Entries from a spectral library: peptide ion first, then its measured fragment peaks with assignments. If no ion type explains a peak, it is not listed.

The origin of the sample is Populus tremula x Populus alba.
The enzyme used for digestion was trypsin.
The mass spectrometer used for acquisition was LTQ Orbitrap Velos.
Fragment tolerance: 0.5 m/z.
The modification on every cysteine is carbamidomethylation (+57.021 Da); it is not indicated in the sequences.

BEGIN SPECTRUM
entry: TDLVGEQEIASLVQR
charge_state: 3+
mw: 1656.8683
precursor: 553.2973
M/Z | relative abundance | Ion
:-: | :-: | :-:
175.06 | 59 | y(1)
303.21 | 150 | y(2)
330.35 | 108 | b(3)
402.25 | 1000 | y(3)
429.24 | 95 | b(4)
493.44 | 431 | b(9)++
528.96 | 827 | b(10)++
602.46 | 683 | y(5)
606.40 | 258 | y(11)-H2O++
615.67 | 263 | y(11)++
619.98 | 991 | b(12)-H2O++
665.03 | 269 | y(12)++
673.62 | 383 | y(6)
678.57 | 285 | b(13)++
721.63 | 230 | y(13)++
786.54 | 73 | y(7)
872.50 | 319 | b(8)
873.49 | 70 | b(8) isotope
985.60 | 143 | b(9)
986.56 | 70 | b(9) isotope
1125.66 | 181 | b(11)-H2O
1126.71 | 130 | b(11)-H2O isotope
END SPECTRUM
Confidence: 99%

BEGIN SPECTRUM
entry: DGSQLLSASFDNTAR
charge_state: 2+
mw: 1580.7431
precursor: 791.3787
M/Z | relative abundance | Ion
:-: | :-: | :-:
347.22 | 35 | y(3)
388.28 | 24 | b(4)
461.37 | 110 | y(4)
484.24 | 49 | b(5)-NH3
501.26 | 143 | b(5)
576.30 | 185 | y(5)
586.39 | 54 | a(6)
596.41 | 114 | b(6)-H2O
614.38 | 248 | b(6)
615.31 | 79 | b(6) isotope
653.19 | 87 | y(12)-H2O++
662.14 | 68 | y(12)++
683.39 | 81 | b(7)-H2O
701.36 | 193 | b(7)
705.63 | 109 | y(13)++
723.47 | 233 | y(6)
754.39 | 260 | b(8)-H2O
755.32 | 119 | b(8)-H2O isotope
772.47 | 287 | b(8)
782.56 | 131 | prec-H2O++
810.49 | 733 | y(7)
811.50 | 217 | y(7) isotope
841.49 | 43 | b(9)-H2O
859.70 | 117 | b(9)
881.46 | 381 | y(8)
882.50 | 208 | y(8) isotope
950.55 | 39 | y(9)-H2O
951.60 | 91 | y(9)-NH3
968.47 | 1000 | y(9)
969.58 | 348 | y(9) isotope
1063.61 | 38 | y(10)-H2O
1064.79 | 31 | y(10)-H2O isotope
1081.69 | 413 | y(10)
1082.67 | 194 | y(10) isotope
1121.58 | 44 | b(11)
1235.72 | 69 | b(12)
1336.84 | 30 | b(13)
END SPECTRUM
Confidence: 99%

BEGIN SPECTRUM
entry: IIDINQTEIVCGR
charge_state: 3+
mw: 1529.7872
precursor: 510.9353
M/Z | relative abundance | Ion
:-: | :-: | :-:
199.21 | 124 | a(2)
215.04 | 45 | y(2)-NH3
227.16 | 173 | b(2)
232.12 | 54 | y(2)
246.29 | 45 | y(4)++
367.22 | 86 | y(6)++
392.12 | 349 | y(3)
399.87 | 164 | b(7)++
417.90 | 173 | y(7)++
455.38 | 737 | b(4)
491.22 | 746 | y(4)
570.61 | 212 | b(10)++
587.34 | 91 | y(5)-NH3
604.39 | 466 | y(5)
605.37 | 149 | y(5) isotope
644.02 | 1000 | y(11)-H2O++
652.74 | 208 | y(11)++
697.55 | 144 | b(6)
733.45 | 141 | y(6)
798.52 | 113 | b(7)
909.54 | 52 | b(8)-H2O
927.60 | 258 | b(8)
928.58 | 122 | b(8) isotope
1040.70 | 105 | b(9)
1041.81 | 51 | b(9) isotope
END SPECTRUM
Confidence: 99%

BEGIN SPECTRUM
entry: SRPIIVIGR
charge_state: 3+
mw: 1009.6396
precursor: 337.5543
M/Z | relative abundance | Ion
:-: | :-: | :-:
173.16 | 226 | y(3)++
175.14 | 110 | y(1)
222.67 | 612 | y(4)++
232.13 | 475 | y(2)
279.14 | 242 | y(5)++
284.27 | 558 | b(5)++
345.22 | 1000 | y(3)
390.37 | 554 | b(7)++
444.35 | 532 | y(4)
445.33 | 108 | y(4) isotope
454.32 | 386 | b(4)
455.37 | 107 | b(4) isotope
567.48 | 582 | b(5)
568.49 | 121 | b(5) isotope
666.57 | 194 | b(6)
667.58 | 64 | b(6) isotope
END SPECTRUM
Confidence: 99%